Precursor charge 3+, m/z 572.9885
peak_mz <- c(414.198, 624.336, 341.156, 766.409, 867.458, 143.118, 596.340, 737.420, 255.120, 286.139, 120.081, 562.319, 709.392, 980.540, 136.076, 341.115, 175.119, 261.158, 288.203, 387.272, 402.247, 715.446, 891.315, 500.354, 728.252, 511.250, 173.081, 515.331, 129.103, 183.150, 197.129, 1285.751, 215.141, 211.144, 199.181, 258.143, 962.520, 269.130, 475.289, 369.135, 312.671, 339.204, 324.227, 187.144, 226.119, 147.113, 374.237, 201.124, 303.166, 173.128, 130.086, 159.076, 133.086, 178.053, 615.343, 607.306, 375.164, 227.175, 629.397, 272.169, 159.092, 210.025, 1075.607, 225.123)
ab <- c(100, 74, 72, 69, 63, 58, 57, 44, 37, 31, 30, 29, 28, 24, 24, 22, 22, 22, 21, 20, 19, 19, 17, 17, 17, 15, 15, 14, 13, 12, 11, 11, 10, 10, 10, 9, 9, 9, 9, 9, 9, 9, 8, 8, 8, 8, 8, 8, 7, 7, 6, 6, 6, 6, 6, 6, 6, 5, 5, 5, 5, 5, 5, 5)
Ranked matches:
1. (+57.02)-LDQPIILTGFSTLNK (confidence 0.65)
2. LD(+57.02)QPIILTGFSTLNK (confidence 0.10)
3. something unlisted (confidence 0.25)
The doubt is over which residue is modified.
Labelled peaks for the leading candidate:
- 147.11: y1
- 261.16: y2
- 374.24: y3
- 475.29: y4
- 562.32: y5
- 709.39: y6
- 766.41: y7
- 867.46: y8
- 980.54: y9
- 286.14: b2
- 414.20: b3
- 511.25: b4
- 624.34: b5
- 737.42: b6
- 129.10: y1-H2O
- 130.09: y1-NH3
- 1075.61: y10-H2O
- 1285.75: y12-H2O
- 607.31: b5-NH3
- 143.12: a1
- 258.14: a2
- 596.34: a5
- 159.08: int TG
- 183.15: int PI-CO
- 187.14: int LT-CO
- 197.13: int LT-H2O
- 199.18: int II-CO
- 211.14: int PI
- 215.14: int LT
- 226.12: int QP
- 227.18: int II
- 324.23: int PII
- 339.20: int QPI
- 120.08: immonium F

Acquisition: Organism(s): Arabidopsis thaliana. The sample: strain: Col-0; material: root; treatment: biotin 150 µM, 1 h; extract: streptavidin pull-down of biotinylated proteins. Proteolysis: trypsin. Mass spectrometer: Q Exactive HF. Peaks come from MaxQuant's processed lists, in which most multiply charged fragments are given as 1+.